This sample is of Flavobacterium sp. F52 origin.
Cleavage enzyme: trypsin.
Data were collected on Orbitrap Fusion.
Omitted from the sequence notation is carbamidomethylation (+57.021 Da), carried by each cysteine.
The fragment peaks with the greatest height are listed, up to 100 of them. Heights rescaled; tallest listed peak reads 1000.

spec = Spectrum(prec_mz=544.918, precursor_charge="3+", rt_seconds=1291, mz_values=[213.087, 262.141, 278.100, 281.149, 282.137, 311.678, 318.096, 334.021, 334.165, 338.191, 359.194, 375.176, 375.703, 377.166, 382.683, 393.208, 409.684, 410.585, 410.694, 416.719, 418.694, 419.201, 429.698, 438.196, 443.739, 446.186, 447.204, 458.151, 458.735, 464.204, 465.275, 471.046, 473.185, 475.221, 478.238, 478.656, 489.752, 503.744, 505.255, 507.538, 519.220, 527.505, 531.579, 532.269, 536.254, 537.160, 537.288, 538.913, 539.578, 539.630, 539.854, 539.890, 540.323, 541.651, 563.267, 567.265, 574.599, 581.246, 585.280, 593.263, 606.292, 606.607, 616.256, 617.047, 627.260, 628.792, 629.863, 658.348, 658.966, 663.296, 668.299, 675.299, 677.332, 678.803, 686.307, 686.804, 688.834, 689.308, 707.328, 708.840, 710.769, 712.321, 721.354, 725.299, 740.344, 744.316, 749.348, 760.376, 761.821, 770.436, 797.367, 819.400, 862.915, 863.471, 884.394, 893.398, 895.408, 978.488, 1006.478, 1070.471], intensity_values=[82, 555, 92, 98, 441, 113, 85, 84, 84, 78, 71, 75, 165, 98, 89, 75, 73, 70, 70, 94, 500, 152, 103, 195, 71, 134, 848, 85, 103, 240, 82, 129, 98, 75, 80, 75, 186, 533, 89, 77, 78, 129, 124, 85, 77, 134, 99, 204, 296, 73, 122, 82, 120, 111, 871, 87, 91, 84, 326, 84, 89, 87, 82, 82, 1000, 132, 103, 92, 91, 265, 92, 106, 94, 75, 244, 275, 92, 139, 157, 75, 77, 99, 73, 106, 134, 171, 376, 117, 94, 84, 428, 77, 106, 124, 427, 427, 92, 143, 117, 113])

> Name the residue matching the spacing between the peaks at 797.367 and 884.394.
The difference is 87.027, which corresponds to serine (S), residue mass 87.032.

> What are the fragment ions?
internal-PD 213.087 | y2+ 262.141 | b5++ 282.137 | b3-NH3+ 334.165 | b6++ 375.176 | y3+ 377.166 | b7-H2O++ 409.684 | b7++ 418.694 | b8-H2O++ 438.196 | y4-H2O+ 446.186 | b8++ 447.204 | y4+ 464.204 | b9++ 503.744 | precursor-H2O+++ 538.913 | b5+ 563.267 | b10++ 585.280 | y10++ 593.263 | y5+ 627.260 | b11++ 628.792 | b12++ 686.307 | b12++ 13C 686.804 | a6+ 721.354 | y6+ 740.344 | b6+ 749.348 | y7+ 797.367 | y8+ 884.394 | b8+ 893.398 | a9+ 978.488 | b9+ 1006.478 | y9+ 1070.471

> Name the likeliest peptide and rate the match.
{"HRGPDWSGIYSN(+0.98)DK": "99%"}